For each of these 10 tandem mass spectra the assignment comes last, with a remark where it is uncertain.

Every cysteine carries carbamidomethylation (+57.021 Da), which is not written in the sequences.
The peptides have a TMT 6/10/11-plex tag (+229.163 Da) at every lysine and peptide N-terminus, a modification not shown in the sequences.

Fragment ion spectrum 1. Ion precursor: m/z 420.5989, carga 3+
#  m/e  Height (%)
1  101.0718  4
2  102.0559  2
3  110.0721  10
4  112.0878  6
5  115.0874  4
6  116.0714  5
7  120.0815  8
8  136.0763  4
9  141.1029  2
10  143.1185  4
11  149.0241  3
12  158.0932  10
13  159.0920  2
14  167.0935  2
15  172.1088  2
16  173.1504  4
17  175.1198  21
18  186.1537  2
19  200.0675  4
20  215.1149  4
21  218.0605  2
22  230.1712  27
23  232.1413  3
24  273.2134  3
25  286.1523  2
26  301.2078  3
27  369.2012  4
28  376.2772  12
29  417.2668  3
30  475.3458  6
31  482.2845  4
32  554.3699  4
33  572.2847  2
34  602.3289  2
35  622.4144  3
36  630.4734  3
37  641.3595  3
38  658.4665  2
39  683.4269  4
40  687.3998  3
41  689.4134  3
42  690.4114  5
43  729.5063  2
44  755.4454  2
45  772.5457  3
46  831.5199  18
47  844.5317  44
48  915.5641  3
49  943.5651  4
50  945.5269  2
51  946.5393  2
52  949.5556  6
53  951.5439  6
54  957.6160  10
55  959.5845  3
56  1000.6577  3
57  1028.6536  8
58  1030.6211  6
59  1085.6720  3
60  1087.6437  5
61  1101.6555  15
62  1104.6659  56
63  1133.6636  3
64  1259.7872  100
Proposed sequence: AKADLAGR (0.99)
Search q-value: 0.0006
Organism: Cupriavidus necator
Residues whose order the peaks leave open: none
Explained peaks: 1259.7872 (precursor), 844.5317 (b4), 230.1712 (tag ion), 175.1198 (y1), 957.6160 (b5), 158.0932 (y1-NH3), 1028.6536 (b6), 112.0878 (imm R-NH3), 215.1149 (y2-NH3), 1085.6720 (b7), 232.1413 (y2), 301.2078 (b1), 959.5845 (y7), 630.4734 (a2), 1000.6577 (a6), 273.2134 (a1), 602.3289 (y6), 286.1523 (y3-NH3), 729.5063 (b3), 658.4665 (b2)

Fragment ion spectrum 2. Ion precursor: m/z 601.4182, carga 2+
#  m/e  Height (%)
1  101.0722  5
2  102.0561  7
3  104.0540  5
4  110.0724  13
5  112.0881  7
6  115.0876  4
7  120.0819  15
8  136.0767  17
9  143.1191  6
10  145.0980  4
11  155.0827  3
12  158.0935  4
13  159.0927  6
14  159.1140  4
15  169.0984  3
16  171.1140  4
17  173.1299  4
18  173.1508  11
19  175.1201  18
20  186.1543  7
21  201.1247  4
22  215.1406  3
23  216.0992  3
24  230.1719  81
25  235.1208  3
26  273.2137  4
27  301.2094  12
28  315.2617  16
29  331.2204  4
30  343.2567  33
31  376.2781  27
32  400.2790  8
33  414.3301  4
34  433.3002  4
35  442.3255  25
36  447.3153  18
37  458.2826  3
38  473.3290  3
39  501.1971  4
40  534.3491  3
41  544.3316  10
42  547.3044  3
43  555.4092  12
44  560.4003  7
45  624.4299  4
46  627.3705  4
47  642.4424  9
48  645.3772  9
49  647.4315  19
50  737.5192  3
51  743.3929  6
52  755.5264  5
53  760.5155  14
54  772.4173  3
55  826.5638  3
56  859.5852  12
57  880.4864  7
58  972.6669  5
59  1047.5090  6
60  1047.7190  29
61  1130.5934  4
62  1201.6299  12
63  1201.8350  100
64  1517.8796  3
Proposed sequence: LVISIAK (0.95)
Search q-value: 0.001
Residues whose order the peaks leave open: none
Explained peaks: 1201.8350 (precursor), 230.1719 (tag ion), 343.2567 (b1), 376.2781 (y1), 442.3255 (b2), 647.4315 (y4), 447.3153 (y2), 315.2617 (a1), 760.5155 (y5), 859.5852 (y6), 555.4092 (b3), 642.4424 (b4), 560.4003 (y3), 755.5264 (b5), 414.3301 (a2), 624.4299 (b4-H2O), 737.5192 (b5-H2O), 826.5638 (b6)

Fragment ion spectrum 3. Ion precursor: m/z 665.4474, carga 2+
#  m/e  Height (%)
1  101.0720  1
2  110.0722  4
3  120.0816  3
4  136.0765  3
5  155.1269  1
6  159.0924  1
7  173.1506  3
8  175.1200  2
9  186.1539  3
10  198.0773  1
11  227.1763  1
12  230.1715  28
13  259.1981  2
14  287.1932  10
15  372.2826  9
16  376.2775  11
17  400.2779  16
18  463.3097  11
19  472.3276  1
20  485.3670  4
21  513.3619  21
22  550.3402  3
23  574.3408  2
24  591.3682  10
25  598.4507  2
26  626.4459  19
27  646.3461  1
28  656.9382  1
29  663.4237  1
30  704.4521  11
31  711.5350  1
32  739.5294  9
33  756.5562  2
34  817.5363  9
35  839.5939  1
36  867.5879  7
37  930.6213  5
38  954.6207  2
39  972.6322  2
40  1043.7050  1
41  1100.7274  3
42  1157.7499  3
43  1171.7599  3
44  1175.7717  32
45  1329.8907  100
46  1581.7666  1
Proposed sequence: GLLLLQSK (0.99)
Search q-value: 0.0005
Organism: Cupriavidus necator
Residues whose order the peaks leave open: none
Explained peaks: 1329.8907 (precursor), 230.1715 (tag ion), 513.3619 (b3), 626.4459 (b4), 400.2779 (b2), 704.4521 (y4), 463.3097 (y2), 376.2775 (y1), 591.3682 (y3), 287.1932 (b1), 739.5294 (b5), 817.5363 (y5), 372.2826 (a2), 867.5879 (b6), 930.6213 (y6), 485.3670 (a3), 598.4507 (a4), 574.3408 (y3-NH3), 259.1981 (a1), 954.6207 (b7), 656.9382 (precursor-NH3 2+), 1043.7050 (y7), 711.5350 (a5), 101.0720 (imm Q), 227.1763 (int(LL)), 839.5939 (a6)

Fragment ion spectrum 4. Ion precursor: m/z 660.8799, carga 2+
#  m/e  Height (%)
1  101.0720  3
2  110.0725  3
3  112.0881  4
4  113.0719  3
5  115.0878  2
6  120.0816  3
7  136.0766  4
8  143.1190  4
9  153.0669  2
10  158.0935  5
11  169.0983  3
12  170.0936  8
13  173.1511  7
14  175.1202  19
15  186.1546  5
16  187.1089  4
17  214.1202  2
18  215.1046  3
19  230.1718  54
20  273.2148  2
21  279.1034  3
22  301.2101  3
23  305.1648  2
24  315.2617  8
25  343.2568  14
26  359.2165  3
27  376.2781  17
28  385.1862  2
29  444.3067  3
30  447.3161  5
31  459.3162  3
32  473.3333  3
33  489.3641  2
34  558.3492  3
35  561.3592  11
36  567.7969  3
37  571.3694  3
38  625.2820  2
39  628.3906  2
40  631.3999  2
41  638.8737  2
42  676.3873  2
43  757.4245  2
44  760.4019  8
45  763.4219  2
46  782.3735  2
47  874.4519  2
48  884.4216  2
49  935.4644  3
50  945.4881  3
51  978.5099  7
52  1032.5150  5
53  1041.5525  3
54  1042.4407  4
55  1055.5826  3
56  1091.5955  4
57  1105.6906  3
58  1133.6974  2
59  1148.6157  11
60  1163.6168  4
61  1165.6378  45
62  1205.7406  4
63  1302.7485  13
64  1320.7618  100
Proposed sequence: LTNSDNAK (0.99)
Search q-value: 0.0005
Organism: Cupriavidus necator
Residues whose order the peaks leave open: none
Explained peaks: 1320.7618 (precursor), 230.1718 (tag ion), 376.2781 (y1), 343.2568 (b1), 561.3592 (y3), 315.2617 (a1), 760.4019 (b5), 978.5099 (y7), 447.3161 (y2), 558.3492 (b3), 444.3067 (b2), 945.4881 (b7), 763.4219 (y5), 676.3873 (y4), 874.4519 (b6)

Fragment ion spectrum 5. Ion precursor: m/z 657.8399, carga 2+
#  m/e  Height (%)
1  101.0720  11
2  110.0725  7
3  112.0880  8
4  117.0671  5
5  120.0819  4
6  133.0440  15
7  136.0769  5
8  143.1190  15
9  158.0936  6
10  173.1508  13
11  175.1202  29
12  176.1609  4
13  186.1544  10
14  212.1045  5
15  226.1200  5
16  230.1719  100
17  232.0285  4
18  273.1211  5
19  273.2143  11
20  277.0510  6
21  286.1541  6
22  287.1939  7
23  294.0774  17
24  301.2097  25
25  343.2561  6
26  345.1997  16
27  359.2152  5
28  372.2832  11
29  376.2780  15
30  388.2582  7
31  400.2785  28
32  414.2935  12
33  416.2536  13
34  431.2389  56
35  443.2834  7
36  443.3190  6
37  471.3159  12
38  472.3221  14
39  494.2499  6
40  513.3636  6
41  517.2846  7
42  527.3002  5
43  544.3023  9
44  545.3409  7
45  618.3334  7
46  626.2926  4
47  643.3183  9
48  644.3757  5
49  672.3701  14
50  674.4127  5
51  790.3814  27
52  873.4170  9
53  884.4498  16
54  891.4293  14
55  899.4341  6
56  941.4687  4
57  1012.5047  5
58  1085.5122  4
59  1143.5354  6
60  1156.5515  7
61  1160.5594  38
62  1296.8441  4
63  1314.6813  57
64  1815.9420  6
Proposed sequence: WQQPDGAQR (0.99)
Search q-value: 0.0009
Organism: Cupriavidus necator
Residues whose order the peaks leave open: P4-D5
Explained peaks: 230.1719 (tag ion), 1314.6813 (precursor), 431.2389 (y4), 175.1202 (y1), 884.4498 (b5), 672.3701 (b3), 416.2536 (b1), 101.0720 (imm Q), 643.3183 (y6), 544.3023 (b2), 112.0880 (imm R-NH3), 388.2582 (a1), 286.1541 (y2-NH3), 158.0936 (y1-NH3), 899.4341 (y8), 1012.5047 (b7), 644.3757 (a3), 941.4687 (b6), 626.2926 (y6-NH3)

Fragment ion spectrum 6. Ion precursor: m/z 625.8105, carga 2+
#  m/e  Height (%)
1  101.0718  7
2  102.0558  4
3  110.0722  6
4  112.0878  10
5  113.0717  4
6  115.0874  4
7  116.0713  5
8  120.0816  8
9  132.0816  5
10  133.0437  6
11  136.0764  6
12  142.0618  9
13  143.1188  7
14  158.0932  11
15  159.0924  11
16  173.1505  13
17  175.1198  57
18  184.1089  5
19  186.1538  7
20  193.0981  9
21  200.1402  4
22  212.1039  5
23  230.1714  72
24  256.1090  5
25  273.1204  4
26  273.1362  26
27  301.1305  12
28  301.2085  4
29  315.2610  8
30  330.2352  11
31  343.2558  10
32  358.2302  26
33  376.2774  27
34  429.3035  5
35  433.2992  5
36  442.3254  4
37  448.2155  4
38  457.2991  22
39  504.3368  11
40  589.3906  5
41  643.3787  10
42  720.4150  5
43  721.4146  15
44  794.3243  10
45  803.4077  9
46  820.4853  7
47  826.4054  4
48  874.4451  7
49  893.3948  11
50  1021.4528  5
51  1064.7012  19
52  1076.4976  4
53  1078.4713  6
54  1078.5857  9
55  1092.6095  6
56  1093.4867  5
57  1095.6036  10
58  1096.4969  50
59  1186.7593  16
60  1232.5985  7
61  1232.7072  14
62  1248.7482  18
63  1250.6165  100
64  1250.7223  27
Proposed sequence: QVWCASDR (0.99)
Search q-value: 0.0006
Organism: Cupriavidus necator
Residues whose order the peaks leave open: S6-D7
Explained peaks: 1250.6165 (precursor), 230.1714 (tag ion), 175.1198 (y1), 358.2302 (b1), 457.2991 (b2), 158.0932 (y1-NH3), 159.0924 (imm W), 893.3948 (y7), 330.2352 (a1), 112.0878 (imm R-NH3), 643.3787 (b3), 794.3243 (y6), 803.4077 (b4), 101.0718 (imm Q), 874.4451 (b5), 133.0437 (imm C(cam)), 429.3035 (a2), 273.1204 (y2-NH3), 1076.4976 (b7), 448.2155 (y4)

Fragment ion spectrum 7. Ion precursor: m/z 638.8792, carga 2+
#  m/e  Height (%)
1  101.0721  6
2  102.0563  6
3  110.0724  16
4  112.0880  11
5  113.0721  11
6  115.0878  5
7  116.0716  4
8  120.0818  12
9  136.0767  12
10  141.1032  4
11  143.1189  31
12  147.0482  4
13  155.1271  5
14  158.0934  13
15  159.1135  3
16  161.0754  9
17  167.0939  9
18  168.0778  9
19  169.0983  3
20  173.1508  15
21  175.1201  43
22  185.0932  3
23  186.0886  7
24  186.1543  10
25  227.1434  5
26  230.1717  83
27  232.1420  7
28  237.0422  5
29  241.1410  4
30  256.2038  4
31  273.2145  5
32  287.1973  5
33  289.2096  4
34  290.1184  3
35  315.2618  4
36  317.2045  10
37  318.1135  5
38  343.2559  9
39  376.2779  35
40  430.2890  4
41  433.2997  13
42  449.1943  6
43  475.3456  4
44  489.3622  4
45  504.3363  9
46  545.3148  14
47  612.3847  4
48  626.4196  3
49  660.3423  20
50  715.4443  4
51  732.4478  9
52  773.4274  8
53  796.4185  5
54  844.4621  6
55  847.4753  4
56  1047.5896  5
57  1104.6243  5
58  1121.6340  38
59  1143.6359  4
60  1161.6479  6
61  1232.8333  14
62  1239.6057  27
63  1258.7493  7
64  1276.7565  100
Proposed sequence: SLDDLAGK (0.50) / SIDDIAGK (0.50)
The sequence fits with Ile and with Leu.
Explained peaks under the best match: 1276.7565 (precursor), 230.1717 (tag ion), 376.2779 (y1), 660.3423 (b4), 545.3148 (b3), 433.2997 (y2), 317.2045 (b1), 504.3363 (y3), 732.4478 (y5), 773.4274 (b5), 844.4621 (b6), 847.4753 (y6), 289.2096 (a1), 430.2890 (b2)

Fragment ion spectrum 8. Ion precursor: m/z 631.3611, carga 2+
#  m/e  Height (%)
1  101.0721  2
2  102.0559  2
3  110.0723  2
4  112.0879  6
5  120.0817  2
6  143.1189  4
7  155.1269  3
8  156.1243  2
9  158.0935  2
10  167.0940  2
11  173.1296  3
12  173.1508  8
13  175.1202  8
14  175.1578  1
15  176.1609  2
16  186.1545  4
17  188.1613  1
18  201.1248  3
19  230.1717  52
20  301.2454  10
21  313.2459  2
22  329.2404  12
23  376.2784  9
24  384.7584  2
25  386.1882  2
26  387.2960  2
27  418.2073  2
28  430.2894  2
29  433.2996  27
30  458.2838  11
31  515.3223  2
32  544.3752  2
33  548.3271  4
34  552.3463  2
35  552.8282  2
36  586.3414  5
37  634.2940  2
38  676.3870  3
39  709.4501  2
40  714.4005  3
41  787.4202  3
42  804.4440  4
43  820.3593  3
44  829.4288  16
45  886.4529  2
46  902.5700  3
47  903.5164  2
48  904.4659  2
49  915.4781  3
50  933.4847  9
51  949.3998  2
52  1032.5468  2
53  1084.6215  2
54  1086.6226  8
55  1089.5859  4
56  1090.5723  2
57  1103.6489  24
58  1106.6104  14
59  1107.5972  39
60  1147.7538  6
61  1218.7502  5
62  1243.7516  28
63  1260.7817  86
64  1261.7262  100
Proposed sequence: VEQQDGK (0.99)
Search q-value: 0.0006
Organism: Cupriavidus necator
Residues whose order the peaks leave open: none
Explained peaks: 1261.7262 (precursor), 230.1717 (tag ion), 433.2996 (y2), 829.4288 (b5), 329.2404 (b1), 458.2838 (b2), 301.2454 (a1), 376.2784 (y1), 933.4847 (y6), 586.3414 (b3), 548.3271 (y3), 804.4440 (y5), 714.4005 (b4), 676.3870 (y4), 787.4202 (y5-NH3), 915.4781 (y6-H2O), 430.2894 (a2), 886.4529 (b6), 101.0721 (imm Q), 102.0559 (imm E)

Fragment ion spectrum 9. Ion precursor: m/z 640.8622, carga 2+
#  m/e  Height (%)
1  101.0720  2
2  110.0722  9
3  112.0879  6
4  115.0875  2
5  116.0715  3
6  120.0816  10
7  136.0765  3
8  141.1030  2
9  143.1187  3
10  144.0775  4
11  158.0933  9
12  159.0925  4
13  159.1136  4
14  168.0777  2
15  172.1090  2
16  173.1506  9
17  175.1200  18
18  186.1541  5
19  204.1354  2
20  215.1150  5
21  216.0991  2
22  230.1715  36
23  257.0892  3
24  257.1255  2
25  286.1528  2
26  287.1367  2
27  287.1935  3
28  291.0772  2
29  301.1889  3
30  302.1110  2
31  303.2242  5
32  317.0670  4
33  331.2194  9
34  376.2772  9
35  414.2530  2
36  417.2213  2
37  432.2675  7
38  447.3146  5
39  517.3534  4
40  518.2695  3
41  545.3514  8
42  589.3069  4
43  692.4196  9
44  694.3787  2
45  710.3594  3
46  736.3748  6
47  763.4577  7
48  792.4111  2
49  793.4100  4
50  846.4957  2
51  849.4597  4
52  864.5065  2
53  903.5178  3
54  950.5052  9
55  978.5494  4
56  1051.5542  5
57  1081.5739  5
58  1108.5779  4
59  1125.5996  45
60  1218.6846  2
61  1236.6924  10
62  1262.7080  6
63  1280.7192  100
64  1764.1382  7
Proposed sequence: TTLFATGGAGR (0.99)
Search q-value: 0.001
Organism: Cupriavidus necator
Residues whose order the peaks leave open: A9-G10
Explained peaks: 1280.7192 (precursor), 230.1715 (tag ion), 175.1200 (y1), 120.0816 (imm F), 692.4196 (b4), 950.5052 (y10), 158.0933 (y1-NH3), 331.2194 (b1), 545.3514 (b3), 763.4577 (b5), 432.2675 (b2), 736.3748 (y8), 112.0879 (imm R-NH3), 215.1150 (y2-NH3), 303.2242 (a1), 589.3069 (y7), 849.4597 (y9), 517.3534 (a3), 978.5494 (b8), 518.2695 (y6), 903.5178 (b7-H2O), 414.2530 (b2-H2O), 417.2213 (y5), 286.1528 (y3-NH3), 287.1367 (int(ATGG)), 216.0991 (int(TGG)), 864.5065 (b6), 846.4957 (b6-H2O)

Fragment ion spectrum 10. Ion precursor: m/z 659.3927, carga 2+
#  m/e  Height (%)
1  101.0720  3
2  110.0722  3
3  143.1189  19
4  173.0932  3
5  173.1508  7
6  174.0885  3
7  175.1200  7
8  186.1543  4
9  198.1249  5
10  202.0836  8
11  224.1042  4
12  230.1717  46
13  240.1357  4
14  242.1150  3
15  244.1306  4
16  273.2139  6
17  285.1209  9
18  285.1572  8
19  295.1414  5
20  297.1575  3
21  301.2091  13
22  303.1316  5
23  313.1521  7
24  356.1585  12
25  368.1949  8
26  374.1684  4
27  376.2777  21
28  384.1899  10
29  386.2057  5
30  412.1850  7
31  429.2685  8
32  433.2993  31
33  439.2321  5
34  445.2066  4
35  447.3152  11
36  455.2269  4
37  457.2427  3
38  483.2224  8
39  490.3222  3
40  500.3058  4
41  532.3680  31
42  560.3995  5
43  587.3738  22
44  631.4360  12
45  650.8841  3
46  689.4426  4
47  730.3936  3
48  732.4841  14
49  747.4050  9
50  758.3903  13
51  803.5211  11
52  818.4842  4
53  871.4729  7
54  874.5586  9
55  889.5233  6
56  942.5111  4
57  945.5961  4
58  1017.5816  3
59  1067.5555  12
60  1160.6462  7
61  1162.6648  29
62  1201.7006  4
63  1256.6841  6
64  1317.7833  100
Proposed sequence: AQAEEIAK (0.99)
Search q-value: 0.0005
Organism: Cupriavidus necator
Residues whose order the peaks leave open: none
Explained peaks: 1317.7833 (precursor), 230.1717 (tag ion), 376.2777 (y1), 301.2091 (b1), 758.3903 (b5), 447.3152 (y2), 429.2685 (b2), 871.4729 (b6), 273.2139 (a1), 889.5233 (y6), 560.3995 (y3), 689.4426 (y4), 500.3058 (b3), 818.4842 (y5), 942.5111 (b7), 650.8841 (precursor-NH3 2+), 1017.5816 (y7), 730.3936 (a5), 101.0720 (imm Q)

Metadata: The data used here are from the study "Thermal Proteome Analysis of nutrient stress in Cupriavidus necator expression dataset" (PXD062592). Sampled organism(s): Cupriavidus necator H16. The study examines how Cupriavidus necator H16 responds to nitrogen limitation, which induces PHA bioplastic production. Cells were grown 48 h in minimal gluconate medium with full or limited ammonium. They were compared by expression proteomics and by TMT-labelled thermal proteome profiling of intact cells across a heat gradient. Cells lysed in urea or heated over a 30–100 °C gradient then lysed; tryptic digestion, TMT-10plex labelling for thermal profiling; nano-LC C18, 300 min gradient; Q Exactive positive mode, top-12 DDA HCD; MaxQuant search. The protein sample was treated with trypsin for digestion. Which instrument? Q Exactive. Fragment peaks have been charge-reduced to 1+ wherever their charge could be determined.